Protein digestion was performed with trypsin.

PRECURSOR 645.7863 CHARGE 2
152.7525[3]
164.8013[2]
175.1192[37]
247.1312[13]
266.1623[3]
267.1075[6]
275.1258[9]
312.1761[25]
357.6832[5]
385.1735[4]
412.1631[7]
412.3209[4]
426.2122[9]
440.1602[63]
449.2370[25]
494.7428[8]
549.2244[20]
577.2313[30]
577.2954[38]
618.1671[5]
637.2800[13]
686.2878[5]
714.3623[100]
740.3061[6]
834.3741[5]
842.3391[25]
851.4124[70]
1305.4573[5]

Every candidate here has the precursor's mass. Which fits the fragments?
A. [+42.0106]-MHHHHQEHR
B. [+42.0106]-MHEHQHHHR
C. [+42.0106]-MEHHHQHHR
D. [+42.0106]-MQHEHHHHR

[+42.0106]-MEHHHQHHR, labeled C.

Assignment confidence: 99%
Peak identities:
y1 175.12
int. HH-CO 247.13
int. EH 267.11
int. HH 275.13
y2 312.18
y5(2+) 357.68
a3 412.16
y6(2+) 426.21
b3 440.16
y3 449.24
y7(2+) 494.74
y4 577.30
p-NH3(2+) 637.28
y5 714.36
b6 842.34
y6 851.41